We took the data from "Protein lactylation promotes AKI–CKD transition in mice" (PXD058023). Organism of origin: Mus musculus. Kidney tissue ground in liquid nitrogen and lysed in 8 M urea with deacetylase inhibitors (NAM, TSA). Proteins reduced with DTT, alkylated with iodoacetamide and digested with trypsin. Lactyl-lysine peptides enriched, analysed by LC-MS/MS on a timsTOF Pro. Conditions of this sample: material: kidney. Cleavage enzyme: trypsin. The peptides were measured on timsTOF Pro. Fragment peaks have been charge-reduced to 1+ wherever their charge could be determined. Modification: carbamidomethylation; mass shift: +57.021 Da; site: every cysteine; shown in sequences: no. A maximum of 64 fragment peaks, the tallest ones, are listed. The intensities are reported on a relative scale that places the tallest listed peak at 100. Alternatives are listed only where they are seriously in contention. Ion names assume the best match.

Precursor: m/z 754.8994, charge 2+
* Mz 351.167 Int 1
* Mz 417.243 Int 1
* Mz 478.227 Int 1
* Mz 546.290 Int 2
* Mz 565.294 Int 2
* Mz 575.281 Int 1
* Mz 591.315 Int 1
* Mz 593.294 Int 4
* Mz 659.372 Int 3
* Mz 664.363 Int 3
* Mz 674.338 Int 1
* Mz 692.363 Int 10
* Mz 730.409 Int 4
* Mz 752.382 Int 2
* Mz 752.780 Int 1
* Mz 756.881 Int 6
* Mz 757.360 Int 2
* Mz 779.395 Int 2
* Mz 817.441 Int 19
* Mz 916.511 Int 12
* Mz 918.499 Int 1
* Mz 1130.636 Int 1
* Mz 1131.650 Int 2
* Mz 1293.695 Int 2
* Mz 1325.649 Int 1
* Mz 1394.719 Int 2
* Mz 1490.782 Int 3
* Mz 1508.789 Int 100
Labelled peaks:
417.243 y3
546.290 y4
565.294 a5
575.281 b5-H2O
593.294 b5
659.372 y5
664.363 a6
692.363 b6
730.409 y6
779.395 b7
817.441 y7
916.511 y8
1130.636 y9
1293.695 y10
1508.789 p
Hits:
  TGGYK[+86.0368]VSALEIER - 90%
Modified residues: hydroxyisobutyrylation on K5
Theoretical neutral mass: 1507.7882 Da
Share of listed intensity explained: 87%
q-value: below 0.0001
Protein: Malonate--CoA ligase ACSF3, mitochondrial (Acsf3, Q3URE1)
Location: 477-489
Protein's organism: Mus musculus
Measured neutral mass: 1507.784 Da
Order not shown by the fragments: T1-G3, I11-R13